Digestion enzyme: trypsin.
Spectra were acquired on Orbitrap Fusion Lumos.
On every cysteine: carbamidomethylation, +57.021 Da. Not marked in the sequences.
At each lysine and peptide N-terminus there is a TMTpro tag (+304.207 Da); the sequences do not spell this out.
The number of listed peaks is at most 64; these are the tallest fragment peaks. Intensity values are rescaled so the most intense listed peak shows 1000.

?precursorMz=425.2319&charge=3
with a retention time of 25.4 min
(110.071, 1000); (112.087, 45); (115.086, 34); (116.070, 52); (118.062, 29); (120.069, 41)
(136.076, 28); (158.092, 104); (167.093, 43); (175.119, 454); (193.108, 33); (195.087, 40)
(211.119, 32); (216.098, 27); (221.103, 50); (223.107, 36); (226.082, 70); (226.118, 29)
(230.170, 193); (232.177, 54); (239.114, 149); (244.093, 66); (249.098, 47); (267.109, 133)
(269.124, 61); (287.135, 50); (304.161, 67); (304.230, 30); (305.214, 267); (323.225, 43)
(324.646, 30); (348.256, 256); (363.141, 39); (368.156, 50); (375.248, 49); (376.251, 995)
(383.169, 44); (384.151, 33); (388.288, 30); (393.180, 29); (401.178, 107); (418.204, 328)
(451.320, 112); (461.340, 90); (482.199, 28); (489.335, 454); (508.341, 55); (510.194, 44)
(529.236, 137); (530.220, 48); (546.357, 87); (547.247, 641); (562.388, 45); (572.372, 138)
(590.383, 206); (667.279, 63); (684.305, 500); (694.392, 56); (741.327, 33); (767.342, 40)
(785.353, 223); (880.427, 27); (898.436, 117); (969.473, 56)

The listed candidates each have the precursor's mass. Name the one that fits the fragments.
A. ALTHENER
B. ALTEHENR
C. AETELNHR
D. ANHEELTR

Select A (ALTHENER).

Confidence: near certain
Assignments:
| m/z | ion |
|---|---|
| 110.071 | H immonium |
| 376.251 | b1 |
| 547.247 | y4 |
| 684.305 | y5 |
| 175.119 | y1 |
| 489.335 | b2 |
| 418.204 | y3 |
| 305.214 | whole tag |
| 348.256 | a1 |
| 785.353 | y6 |
| 590.383 | b3 |
| 239.114 | int TH |
| 572.372 | b3-H2O |
| 529.236 | y4-H2O |
| 267.109 | int HE |
| 898.436 | y7 |
| 401.178 | y3-NH3 |
| 158.092 | y1-NH3 |
| 461.340 | a2 |
| 226.082 | int EN-H2O |
| 304.161 | y2 |
| 244.093 | int EN |
| 667.279 | y5-NH3 |
| 368.156 | int THE |
| 221.103 | int TH-H2O |
| 287.135 | y2-NH3 |
| 530.220 | y4-NH3 |
| 249.098 | int HE-H2O |
| 562.388 | a3 |
| 112.087 | R-NH3 immonium |
| 510.194 | int HENE |
| 767.342 | y6-H2O |
| 211.119 | int TH-CO |
| 393.180 | y6^2+ |
| 482.199 | int THEN |
| 880.427 | y7-H2O |
| 216.098 | int EN-CO |